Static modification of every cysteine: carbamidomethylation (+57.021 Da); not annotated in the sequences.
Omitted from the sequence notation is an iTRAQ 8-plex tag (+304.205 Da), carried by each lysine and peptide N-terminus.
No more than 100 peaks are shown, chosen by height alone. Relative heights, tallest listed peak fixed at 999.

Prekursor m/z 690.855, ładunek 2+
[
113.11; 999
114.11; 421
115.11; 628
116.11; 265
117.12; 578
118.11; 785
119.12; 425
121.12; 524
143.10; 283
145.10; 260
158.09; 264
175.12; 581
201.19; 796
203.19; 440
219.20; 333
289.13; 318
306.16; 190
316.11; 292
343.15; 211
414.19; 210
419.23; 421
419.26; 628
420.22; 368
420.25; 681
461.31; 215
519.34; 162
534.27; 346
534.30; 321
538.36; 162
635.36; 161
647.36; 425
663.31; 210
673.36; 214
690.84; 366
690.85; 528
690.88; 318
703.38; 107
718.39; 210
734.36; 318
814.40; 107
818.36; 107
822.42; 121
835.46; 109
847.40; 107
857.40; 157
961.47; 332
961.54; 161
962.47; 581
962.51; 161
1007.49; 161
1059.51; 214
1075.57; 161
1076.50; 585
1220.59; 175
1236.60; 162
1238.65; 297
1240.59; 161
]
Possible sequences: {"DNLAEDIMR": 0.99}
Chemical formula: C50[13C]7H97N16[15N]O20S
Calculated monoisotopic mass: 1379.7022 Da
Explained intensity: 50%
Species: Rattus norvegicus
Annotated peaks: y1 (175.12), y2 (306.16), y4 (534.27), y5 (663.31), y6 (734.36), y8 (961.47), b3 (647.36), b4 (718.39), b6 (962.47), b7 (1075.57), y1-NH3 (158.09), y2-NH3 (289.13), precursor++ (690.85), int. AED (316.11), tag reporter (113.11), tag reporter (114.11), tag reporter (115.11), tag reporter (116.11), tag reporter (117.12), tag reporter (118.11), tag reporter (119.12), tag reporter (121.12)

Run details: The sample is from Rattus norvegicus. Recorded for this sample: strain: Sprague-Dawley; material: whole brain tissue; time: 24 h after surgery; mixed groups: cecal ligation and puncture sepsis and sham surgery. Protein digestion was performed with trypsin. The data come from TripleTOF 5600.